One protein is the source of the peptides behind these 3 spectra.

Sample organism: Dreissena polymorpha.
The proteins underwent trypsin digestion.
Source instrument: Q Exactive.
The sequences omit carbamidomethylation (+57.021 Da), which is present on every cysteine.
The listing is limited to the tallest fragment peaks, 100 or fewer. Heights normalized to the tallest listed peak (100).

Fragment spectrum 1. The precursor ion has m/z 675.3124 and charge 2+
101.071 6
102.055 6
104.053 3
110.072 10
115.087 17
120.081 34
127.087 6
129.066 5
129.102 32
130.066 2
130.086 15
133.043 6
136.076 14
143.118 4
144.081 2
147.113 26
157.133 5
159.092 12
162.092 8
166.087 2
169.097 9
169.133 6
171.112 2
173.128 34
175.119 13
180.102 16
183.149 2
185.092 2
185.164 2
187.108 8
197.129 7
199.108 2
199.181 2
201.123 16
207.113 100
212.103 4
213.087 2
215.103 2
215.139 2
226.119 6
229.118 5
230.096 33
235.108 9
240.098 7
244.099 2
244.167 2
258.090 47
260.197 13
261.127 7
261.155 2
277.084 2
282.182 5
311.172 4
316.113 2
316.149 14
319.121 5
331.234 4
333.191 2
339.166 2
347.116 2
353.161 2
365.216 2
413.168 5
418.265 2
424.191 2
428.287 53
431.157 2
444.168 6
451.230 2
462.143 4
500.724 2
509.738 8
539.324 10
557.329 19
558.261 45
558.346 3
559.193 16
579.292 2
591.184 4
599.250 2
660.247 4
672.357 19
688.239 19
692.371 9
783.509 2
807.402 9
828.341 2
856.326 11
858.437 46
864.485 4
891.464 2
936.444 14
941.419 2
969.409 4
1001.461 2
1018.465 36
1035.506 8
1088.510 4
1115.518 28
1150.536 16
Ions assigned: y1 at 147.113, y2 at 260.197, y3 at 331.234, y4 at 428.287, y5 at 557.329, y6 at 672.357, y7 at 858.437, y8 at 1018.465, y8(2+) at 509.738, y9 at 1115.518, y9(2+) at 558.261, b2 at 235.108, y1-H2O at 129.102, y1-NH3 at 130.086, y5-H2O at 539.324, a2 at 207.113, PA internal at 169.097, PC-CO internal at 230.096, PC internal at 258.090, PAL internal at 282.182, CW-CO internal at 319.121, CW internal at 347.116, DEPA internal at 413.168, WDE internal at 431.157, PCW internal at 444.168, CWD internal at 462.143, PCWD internal at 559.193, CWDE internal at 591.184, PCWDE internal at 688.239, imm E at 102.055, imm F at 120.081, imm C(cam) at 133.043, imm W at 159.092
Best hit: SFPCWDEPALK, probability 0.99

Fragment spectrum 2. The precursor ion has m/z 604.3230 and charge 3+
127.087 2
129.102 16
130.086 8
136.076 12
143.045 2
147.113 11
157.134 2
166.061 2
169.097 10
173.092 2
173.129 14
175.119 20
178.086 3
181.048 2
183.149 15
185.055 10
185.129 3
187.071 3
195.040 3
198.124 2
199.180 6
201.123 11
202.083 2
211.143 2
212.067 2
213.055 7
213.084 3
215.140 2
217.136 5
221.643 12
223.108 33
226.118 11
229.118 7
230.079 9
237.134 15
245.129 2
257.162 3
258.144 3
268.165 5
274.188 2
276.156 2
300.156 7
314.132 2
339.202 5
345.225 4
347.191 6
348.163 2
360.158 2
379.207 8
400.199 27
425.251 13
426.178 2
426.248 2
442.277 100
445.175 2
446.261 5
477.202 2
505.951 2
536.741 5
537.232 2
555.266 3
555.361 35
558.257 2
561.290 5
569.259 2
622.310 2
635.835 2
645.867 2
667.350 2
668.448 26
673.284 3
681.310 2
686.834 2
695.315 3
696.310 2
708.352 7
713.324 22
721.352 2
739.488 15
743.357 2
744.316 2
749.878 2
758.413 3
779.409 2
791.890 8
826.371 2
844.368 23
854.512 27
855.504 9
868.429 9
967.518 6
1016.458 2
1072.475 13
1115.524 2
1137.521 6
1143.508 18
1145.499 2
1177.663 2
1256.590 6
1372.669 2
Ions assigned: y1 at 175.119, y2 at 274.188, y3 at 345.225, y4 at 442.277, y4(2+) at 221.643, y5 at 555.361, y6 at 668.448, y7 at 739.488, y8 at 854.512, b2 at 237.134, b3 at 400.199, b6 at 713.324, b7 at 844.368, b9 at 1072.475, b9(2+) at 536.741, b10 at 1143.508, b11 at 1256.590, y2-NH3 at 257.162, y4-NH3 at 425.251, y14-NH3(2+) at 779.409, b6-H2O at 695.315, b6-H2O(2+) at 348.163, a10 at 1115.524, AL-CO internal at 157.134, PA internal at 169.097, IP-CO internal at 183.149, AL internal at 185.129, DA internal at 187.071, LD-CO internal at 201.123, IP internal at 211.143, LD internal at 229.118, PAV internal at 268.165, LDA internal at 300.156, PSE internal at 314.132, MLD internal at 360.158, PSEM internal at 445.175, YPSE internal at 477.202, PSEML internal at 558.257, PSEMLD internal at 673.284, imm Y at 136.076
Best hit: VHYPSEMLDALIPAVR, probability 0.99

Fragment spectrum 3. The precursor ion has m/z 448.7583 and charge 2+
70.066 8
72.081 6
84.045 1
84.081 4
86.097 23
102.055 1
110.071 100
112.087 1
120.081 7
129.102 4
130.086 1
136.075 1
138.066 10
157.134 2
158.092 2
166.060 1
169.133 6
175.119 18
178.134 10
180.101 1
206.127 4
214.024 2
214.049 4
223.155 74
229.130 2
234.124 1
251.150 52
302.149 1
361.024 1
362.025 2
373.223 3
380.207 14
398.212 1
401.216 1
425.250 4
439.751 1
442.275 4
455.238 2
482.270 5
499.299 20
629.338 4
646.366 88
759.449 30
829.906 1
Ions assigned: y1 at 175.119, y4 at 442.275, y5 at 499.299, y6 at 646.366, y7 at 759.449, b2 at 251.150, b3 at 398.212, b4 at 455.238, y1-NH3 at 158.092, y2-NH3 at 229.130, y4-NH3 at 425.250, y5-NH3 at 482.270, y6-NH3 at 629.338, b3-H2O at 380.207, a2 at 223.155, parent-H2O(2+) at 439.751, FGP internal at 302.149, FGPV internal at 401.216, imm P at 70.066, imm V at 72.081, imm L/I at 86.097, imm H at 110.071, imm R-NH3 at 112.087, imm F at 120.081
Best hit: HLFGPVAR, probability 0.99

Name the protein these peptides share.
Aminopeptidase (DPMN_188354, A0A9D4DQQ9).

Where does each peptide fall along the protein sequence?
SFPCWDEPALK (226-236), VHYPSEMLDALIPAVR (630-645), HLFGPVAR (720-727).

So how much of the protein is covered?
The peptides include 35 of the 757 residues of the protein (5%).